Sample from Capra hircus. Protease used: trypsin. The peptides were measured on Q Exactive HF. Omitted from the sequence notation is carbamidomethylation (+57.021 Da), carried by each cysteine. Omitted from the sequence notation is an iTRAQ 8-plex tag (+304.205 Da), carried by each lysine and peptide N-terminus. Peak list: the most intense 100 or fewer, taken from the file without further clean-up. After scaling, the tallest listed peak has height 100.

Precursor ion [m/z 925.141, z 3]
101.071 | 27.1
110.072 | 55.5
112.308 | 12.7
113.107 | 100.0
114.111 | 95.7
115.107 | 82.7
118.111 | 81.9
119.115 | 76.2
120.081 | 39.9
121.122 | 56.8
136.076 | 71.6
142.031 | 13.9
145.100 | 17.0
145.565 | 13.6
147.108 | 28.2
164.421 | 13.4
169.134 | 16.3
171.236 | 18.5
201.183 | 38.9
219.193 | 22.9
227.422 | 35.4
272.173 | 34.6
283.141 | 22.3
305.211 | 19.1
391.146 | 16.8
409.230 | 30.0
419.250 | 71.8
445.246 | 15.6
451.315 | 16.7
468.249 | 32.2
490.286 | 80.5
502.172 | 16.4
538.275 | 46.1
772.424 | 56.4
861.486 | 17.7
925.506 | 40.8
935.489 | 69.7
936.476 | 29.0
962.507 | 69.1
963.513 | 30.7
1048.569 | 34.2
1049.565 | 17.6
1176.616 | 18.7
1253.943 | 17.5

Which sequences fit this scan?
NAPGQYIQCFTVQPVLDEHPR (0.99)

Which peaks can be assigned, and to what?
| m/z | ion |
|---|---|
| 101.071 | Q immonium |
| 110.072 | H immonium |
| 113.107 | tag reporter |
| 114.111 | tag reporter |
| 115.107 | tag reporter |
| 118.111 | tag reporter |
| 119.115 | tag reporter |
| 121.122 | tag reporter |
| 136.076 | Y immonium |
| 272.173 | y2 |
| 283.141 | int(PGQ) |
| 305.211 | intact tag |
| 409.230 | y3 |
| 419.250 | b1 |
| 490.286 | b2 |
| 538.275 | y4 |
| 772.424 | b5 |
| 935.489 | b6 |
| 962.507 | y8 |
| 963.513 | y8 13C |
| 1048.569 | b7 |
| 1049.565 | b7 13C |
| 1176.616 | b8 |